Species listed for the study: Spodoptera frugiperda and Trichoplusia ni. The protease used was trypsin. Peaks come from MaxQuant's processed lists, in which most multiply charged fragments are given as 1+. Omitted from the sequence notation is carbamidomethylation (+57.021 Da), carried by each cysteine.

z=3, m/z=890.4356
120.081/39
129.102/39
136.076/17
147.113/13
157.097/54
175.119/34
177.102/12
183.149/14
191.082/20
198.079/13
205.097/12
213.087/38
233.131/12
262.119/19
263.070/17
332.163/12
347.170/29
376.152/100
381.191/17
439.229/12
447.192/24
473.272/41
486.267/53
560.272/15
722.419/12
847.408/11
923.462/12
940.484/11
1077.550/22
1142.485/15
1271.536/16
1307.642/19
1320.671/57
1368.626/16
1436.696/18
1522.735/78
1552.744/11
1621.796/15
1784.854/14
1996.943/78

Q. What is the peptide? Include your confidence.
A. LDM[+15.9949]IAIPDYVSGATEHW[+31.9898]GLITYR, probability 90%

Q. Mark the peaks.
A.
| m/z | ion |
|---|---|
| 175.12 | y(1) |
| 439.23 | y(3) |
| 722.42 | y(6) |
| 940.48 | y(7) |
| 1077.55 | y(8) |
| 1307.64 | y(10) |
| 1522.74 | y(13) |
| 1621.80 | y(14) |
| 1784.85 | y(15) |
| 1996.94 | y(17) |
| 376.15 | b(3) |
| 560.27 | b(5) |
| 923.46 | y(7)-17 |
| 213.09 | internal-PD |
| 263.07 | internal-DM[+15.9949] |
| 332.16 | internal-M[+15.9949]IA |
| 447.19 | internal-DM[+15.9949]IA |
| 136.08 | immonium Y |

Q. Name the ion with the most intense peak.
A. m/z 376.152 represents b(3), namely the first 3 residues (LDM), charge 1+.

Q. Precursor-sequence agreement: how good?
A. Calc. m/z 890.4354, error +0.2 ppm.